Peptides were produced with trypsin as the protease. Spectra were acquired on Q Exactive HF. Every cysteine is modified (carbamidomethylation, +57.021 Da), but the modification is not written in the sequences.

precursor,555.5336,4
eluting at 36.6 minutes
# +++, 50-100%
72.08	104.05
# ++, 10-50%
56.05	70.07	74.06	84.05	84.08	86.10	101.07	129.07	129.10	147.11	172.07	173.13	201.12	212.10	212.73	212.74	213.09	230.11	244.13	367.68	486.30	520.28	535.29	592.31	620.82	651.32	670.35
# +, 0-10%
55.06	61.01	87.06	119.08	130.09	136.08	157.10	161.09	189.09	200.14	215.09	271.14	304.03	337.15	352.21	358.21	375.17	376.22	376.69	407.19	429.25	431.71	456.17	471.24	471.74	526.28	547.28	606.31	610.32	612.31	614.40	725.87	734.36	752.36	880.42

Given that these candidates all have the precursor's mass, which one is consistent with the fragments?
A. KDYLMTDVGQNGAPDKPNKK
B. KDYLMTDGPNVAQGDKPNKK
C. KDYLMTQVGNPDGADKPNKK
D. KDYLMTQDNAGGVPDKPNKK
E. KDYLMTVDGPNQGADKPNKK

KDYLMTQVGNPDGADKPNKK, option C.

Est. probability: 0.99
Interpreted peaks:
m/z 147.11: y1
m/z 74.06: y1(2+)
m/z 486.30: y4
m/z 614.40: y5
m/z 429.25: y8(2+)
m/z 535.29: y10(2+)
m/z 592.31: y11(2+)
m/z 620.82: y12(2+)
m/z 670.35: y13(2+)
m/z 244.13: b2
m/z 407.19: b3
m/z 520.28: b4
m/z 651.32: b5
m/z 752.36: b6
m/z 376.69: b6(2+)
m/z 880.42: b7
m/z 129.10: y1-H2O
m/z 130.09: y1-NH3
m/z 526.28: y10-H2O(2+)
m/z 612.31: y12-NH3(2+)
m/z 725.87: y14-NH3(2+)
m/z 367.68: b6-H2O(2+)
m/z 431.71: b7-H2O(2+)
m/z 129.07: GA internal
m/z 157.10: VG internal
m/z 172.07: GN internal
m/z 212.10: NP internal
m/z 213.09: PD internal
m/z 230.11: TQ internal
m/z 271.14: VGN internal
m/z 456.17: PDGAD internal
m/z 70.07: imm P
m/z 72.08: imm V
m/z 84.05: imm Q-NH3
m/z 84.08: imm K-NH3
m/z 86.10: imm L/I
m/z 87.06: imm N
m/z 101.07: imm Q
m/z 104.05: imm M
m/z 136.08: imm Y